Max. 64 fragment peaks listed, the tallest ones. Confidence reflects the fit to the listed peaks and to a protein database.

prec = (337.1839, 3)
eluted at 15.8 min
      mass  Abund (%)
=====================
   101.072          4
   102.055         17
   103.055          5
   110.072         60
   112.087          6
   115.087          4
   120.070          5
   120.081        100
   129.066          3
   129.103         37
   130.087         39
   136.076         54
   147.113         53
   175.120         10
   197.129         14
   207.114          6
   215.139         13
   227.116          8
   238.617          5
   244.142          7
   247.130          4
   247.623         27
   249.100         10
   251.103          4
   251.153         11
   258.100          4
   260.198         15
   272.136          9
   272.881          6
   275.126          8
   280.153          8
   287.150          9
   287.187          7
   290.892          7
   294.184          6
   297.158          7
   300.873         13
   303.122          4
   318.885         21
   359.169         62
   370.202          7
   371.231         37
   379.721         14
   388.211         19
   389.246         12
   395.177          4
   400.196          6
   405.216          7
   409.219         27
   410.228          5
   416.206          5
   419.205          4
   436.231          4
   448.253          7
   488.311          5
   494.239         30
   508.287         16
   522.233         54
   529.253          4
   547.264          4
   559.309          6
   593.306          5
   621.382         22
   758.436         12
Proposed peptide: SRDYVELK (very high)
Molecular formula: C44H72N12O15; Calculated monoisotopic mass: 1008.5240 Da; Mass error: +5.8 ppm; Intensity explained: 43%; Cleavages seen: 6 of 7; Species: Saccharomyces cerevisiae; Neutral mass: 1008.530 Da; Order not fixed by the main ion series: S1-R2
Peak assignments:
147.11  y1+
260.20  y2+
389.25  y3+
488.31  y4+
244.14  b2+
359.17  b3+
522.23  b4+
129.10  y1-H2O+
130.09  y1-NH3+
371.23  y3-H2O+
227.12  b2-NH3+
494.24  a4+
102.06  immonium E
112.09  immonium R-NH3
136.08  immonium Y
Probably co-isolated: IHHLVSFR, charge 3, m/z 336.86; its peaks: y1+ 175.12, b2+ 251.15, b3+ 388.21, y3+ 409.22, y4+ 508.29, y6+ 758.44

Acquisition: The sample material stems from Saccharomyces cerevisiae. Experimental condition: material: mitochondria; genotype: fmp40 deletion; method: Orbitrap Exploris 480, DDA positive mode. Proteolysis was carried out with trypsin. The fragmentation method was HCD.